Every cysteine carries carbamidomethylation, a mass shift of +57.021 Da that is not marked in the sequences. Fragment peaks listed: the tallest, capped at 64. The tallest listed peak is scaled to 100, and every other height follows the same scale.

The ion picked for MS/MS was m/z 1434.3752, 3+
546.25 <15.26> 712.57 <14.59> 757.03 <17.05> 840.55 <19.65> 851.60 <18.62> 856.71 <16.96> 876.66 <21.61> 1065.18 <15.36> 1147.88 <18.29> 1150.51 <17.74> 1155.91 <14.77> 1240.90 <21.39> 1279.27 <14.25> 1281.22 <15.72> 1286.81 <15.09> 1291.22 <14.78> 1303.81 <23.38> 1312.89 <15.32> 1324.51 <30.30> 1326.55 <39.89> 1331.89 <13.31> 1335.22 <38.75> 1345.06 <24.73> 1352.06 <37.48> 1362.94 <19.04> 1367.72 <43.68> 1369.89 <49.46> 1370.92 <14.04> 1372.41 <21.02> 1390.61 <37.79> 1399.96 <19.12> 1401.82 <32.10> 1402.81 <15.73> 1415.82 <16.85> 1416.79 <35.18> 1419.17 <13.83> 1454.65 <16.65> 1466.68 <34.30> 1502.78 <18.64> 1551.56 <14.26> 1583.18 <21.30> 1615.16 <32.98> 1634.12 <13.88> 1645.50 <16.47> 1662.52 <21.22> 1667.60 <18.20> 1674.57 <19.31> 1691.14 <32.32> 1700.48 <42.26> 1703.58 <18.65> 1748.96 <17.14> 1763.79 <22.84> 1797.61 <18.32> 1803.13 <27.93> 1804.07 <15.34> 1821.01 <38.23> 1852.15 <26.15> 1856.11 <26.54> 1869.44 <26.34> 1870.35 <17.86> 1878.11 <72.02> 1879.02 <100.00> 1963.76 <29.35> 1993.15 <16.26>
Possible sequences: {"VRELVVQ[+0.9840]AGNTGTQDKATDLQSIQDEISALTDEIDGISNR": "10%", "VRELVVQAGNTGTQ[+0.9840]DKATDLQSIQDEISALTDEIDGISNR": "5%", "VRELVVQAGN[+0.9840]TGTQDKATDLQSIQDEISALTDEIDGISNR": "5%", "VRELVVQAGNTGTQDKATDLQ[+0.9840]SIQDEISALTDEIDGISNR": "5%"}
The doubt is over which residue is modified.
Interpreted peaks for the first candidate:
546.25	y5
1326.55	b13
1335.22	b25(2+)
1390.61	y13
1399.96	b26(2+)
1454.65	b14
1674.57	y31(2+)
1703.58	y32(2+)
1803.13	y34(2+)
1821.01	b34(2+)
1869.44	b35-H2O(2+)
1878.11	b35(2+)
1963.76	b37(2+)

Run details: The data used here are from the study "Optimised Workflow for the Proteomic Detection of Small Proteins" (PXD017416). Species sampled: Bacillus subtilis subsp. subtilis str. 168. Proteins were digested with trypsin. Fragmented using CID. The fragment scans are low resolution (about ±0.5 m/z).